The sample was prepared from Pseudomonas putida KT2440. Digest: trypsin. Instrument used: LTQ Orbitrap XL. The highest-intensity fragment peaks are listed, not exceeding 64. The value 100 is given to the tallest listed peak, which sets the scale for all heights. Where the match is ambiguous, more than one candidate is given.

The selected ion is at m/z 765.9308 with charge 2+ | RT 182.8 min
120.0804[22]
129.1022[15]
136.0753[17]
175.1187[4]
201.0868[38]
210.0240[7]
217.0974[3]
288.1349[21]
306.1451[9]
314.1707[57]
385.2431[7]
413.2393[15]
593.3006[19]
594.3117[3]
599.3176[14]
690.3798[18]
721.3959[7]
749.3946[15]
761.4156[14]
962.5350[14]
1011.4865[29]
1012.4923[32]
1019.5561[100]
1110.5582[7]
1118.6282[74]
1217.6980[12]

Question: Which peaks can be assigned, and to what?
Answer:
| m/z | ion |
|---|---|
| 175.1187 | y1 |
| 721.3959 | y6 |
| 962.5350 | y9 |
| 1019.5561 | y10 |
| 1118.6282 | y11 |
| 1217.6980 | y12 |
| 201.0868 | b2 |
| 314.1707 | b3 |
| 413.2393 | b4 |
| 385.2431 | a4 |
| 136.0753 | immonium Y |

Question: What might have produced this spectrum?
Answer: EALVVGGALYIVGNR (90%)

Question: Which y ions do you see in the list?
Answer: y1, y6, y9, y10, y11 and y12.

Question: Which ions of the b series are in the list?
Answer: b2, b3 and b4.